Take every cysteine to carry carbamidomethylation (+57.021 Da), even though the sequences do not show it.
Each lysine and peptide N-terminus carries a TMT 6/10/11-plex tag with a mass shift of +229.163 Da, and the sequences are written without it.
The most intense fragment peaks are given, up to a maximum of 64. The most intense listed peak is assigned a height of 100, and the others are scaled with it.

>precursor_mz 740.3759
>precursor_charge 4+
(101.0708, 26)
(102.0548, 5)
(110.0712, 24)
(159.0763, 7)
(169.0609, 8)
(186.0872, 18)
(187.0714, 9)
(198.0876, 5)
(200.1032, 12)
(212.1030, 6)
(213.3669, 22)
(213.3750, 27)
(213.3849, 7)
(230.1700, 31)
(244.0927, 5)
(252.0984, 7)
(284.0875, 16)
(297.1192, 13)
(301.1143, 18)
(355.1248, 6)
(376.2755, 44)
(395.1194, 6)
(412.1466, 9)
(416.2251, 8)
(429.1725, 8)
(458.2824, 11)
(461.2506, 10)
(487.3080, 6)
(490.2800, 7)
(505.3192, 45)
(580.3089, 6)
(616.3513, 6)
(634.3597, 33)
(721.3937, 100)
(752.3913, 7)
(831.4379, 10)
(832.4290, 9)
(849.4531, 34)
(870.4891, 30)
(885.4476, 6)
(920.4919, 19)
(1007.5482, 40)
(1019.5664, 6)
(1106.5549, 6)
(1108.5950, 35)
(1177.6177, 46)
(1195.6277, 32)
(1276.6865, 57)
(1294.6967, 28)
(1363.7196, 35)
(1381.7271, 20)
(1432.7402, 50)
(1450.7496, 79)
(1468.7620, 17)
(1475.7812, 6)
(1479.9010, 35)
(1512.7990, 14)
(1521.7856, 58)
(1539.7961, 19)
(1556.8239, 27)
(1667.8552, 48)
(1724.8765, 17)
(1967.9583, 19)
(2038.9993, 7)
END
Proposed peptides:
1. LDQGNLHTSVSSAQGQDAAQSEEK [very strong, 99%]
Mods: only the fixed ones | Molecular formula: C116[13C]8H202N34[15N]2O47 | Monoisotopic mass: 2957.4732 Da | Precursor mass error: +0.4 ppm | Explained intensity: 78% | Backbone bonds with an ion: 19 of 23 | From protein: Cornulin (CRNN, Q9UBG3) | Location: 455-478 | Taxon: Homo sapiens | Order not fixed by the main ion series: L1-D2, Q3-L6
Fragment matches: 376.2755 y1, 505.3192 y2, 634.3597 y3, 721.3937 y4, 849.4531 y5, 920.4919 y6, 1106.5549 y8, 458.2824 b2, 870.4891 b6, 1007.5482 b7, 1108.5950 b8, 1195.6277 b9, 1294.6967 b10, 1381.7271 b11, 1468.7620 b12, 1539.7961 b13, 1667.8552 b14, 1724.8765 b15, 1967.9583 b17, 2038.9993 b18, 487.3080 y2-H2O, 616.3513 y3-H2O, 831.4379 y5-H2O, 832.4290 y5-NH3, 416.2251 y5-H2O^2, 1177.6177 b9-H2O, 1276.6865 b10-H2O, 1363.7196 b11-H2O, 1450.7496 b12-H2O, 1521.7856 b13-H2O, 159.0763 int(SA), 186.0872 int(QG), 187.0714 int(DA), 200.1032 int(AQ), 244.0927 int(DQ), 301.1143 int(DQG), 429.1725 int(QGQD), 101.0708 imm. Q, 102.0548 imm. E, 110.0712 imm. H, 230.1700 cleaved tag

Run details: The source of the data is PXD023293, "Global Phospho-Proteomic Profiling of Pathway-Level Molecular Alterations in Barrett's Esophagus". Organism of origin: Homo sapiens. Conditions of this sample: material: esophageal biopsy; multiplexed: Barrett's esophagus, paired adjacent normal and non-Barrett's control biopsies. Peptides were produced with trypsin as the protease. The mass spectrometer used for acquisition was Q Exactive HF-X. These are deconvoluted peaks, so an ion of higher charge, the precursor included, can appear at its 1+ m/z.